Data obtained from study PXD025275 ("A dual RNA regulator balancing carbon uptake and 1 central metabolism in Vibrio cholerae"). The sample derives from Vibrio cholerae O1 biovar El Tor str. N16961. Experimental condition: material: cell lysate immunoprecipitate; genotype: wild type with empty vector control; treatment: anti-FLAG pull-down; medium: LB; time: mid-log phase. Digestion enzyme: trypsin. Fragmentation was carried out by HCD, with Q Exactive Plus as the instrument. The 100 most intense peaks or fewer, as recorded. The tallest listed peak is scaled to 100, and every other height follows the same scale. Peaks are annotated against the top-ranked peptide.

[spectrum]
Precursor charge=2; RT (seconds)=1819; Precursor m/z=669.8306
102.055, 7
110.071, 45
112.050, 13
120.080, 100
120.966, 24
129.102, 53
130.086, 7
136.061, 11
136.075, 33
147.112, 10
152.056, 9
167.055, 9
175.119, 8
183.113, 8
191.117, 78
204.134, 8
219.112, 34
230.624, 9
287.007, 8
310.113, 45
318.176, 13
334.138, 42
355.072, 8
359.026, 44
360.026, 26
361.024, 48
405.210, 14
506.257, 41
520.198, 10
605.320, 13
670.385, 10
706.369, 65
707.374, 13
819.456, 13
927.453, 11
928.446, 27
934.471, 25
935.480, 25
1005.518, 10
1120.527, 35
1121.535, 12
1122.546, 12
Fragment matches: 147.112 y1, 204.134 y2, 318.176 y3, 405.210 y4, 506.257 y5, 605.320 y6, 706.369 y7, 819.456 y8, 934.471 y9, 1005.518 y10, 1120.527 y11, 219.112 b2, 334.138 b3, 520.198 b5, 129.102 y1-H2O, 130.086 y1-NH3, 191.117 a2, 120.080 immonium F, 707.374 y7 13C, 935.480 y9 13C, 1121.535 y11 13C, 1122.546 y11 13C2
First choice: AFDADITVTSNGK, firm, 99%
Mods: none | Formula: C57H91N15O22 | Monoisotopic mass: 1337.6463 Da | Matched intensity: 61% | Bonds covered: 11 of 12 | Organism: Vibrio cholerae | Stretches of unproven order: A1-F2